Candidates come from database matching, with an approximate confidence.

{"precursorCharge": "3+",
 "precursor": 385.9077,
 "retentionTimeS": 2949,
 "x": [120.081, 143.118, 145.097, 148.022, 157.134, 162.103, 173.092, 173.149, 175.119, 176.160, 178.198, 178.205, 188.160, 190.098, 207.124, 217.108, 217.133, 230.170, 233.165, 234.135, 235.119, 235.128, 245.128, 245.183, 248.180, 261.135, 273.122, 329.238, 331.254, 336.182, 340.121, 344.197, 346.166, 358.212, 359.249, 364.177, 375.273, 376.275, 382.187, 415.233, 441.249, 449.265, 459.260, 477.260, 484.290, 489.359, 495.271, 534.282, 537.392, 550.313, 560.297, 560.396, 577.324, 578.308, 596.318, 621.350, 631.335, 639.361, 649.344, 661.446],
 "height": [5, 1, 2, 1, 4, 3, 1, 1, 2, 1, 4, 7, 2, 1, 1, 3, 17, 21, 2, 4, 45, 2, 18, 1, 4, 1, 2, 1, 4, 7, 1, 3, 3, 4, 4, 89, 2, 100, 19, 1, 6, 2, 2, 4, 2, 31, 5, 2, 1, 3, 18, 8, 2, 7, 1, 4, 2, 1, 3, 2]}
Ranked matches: {"HPFLTALK[+229.1629]": "99%"}
Chemical formula: C53[13C]4H91N12[15N]O12 | Calculated mass: 1154.7015 Da | Precursor mass error: -0.2 ppm | Matched intensity: 78% | Bonds covered: 6 of 7 | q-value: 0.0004 | Neutral mass: 1154.701 Da | Residues the ladder does not order: H1-P2
Assignments: {"120.081": "immonium F", "145.097": "int. TA-CO", "173.092": "int. TA", "207.124": "a2", "217.108": "b2-H2O", "217.133": "int. PF-CO", "230.170": "cleaved tag", "235.119": "b2", "245.128": "int. PF", "245.183": "y2++", "358.212": "int. PFL", "359.249": "y1-NH3", "364.177": "b3-H2O", "376.275": "y1", "382.187": "b3", "459.260": "int. PFLT", "477.260": "b4-H2O", "489.359": "y2", "495.271": "b4", "560.396": "y3", "578.308": "b5-H2O", "596.318": "b5", "649.344": "b6-H2O", "661.446": "y4"}

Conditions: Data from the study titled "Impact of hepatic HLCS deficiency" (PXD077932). Species sampled: Mus musculus. The sample: run type: fraction series; material: liver; genotype: Hlcs floxed; time: 24 h fasted; tmt mix: eGFP-injected control and iCre-injected Hlcs liver knockout; fraction: 9. The proteins were cleaved with trypsin. Instrument: Orbitrap Fusion Lumos; fragmentation: HCD.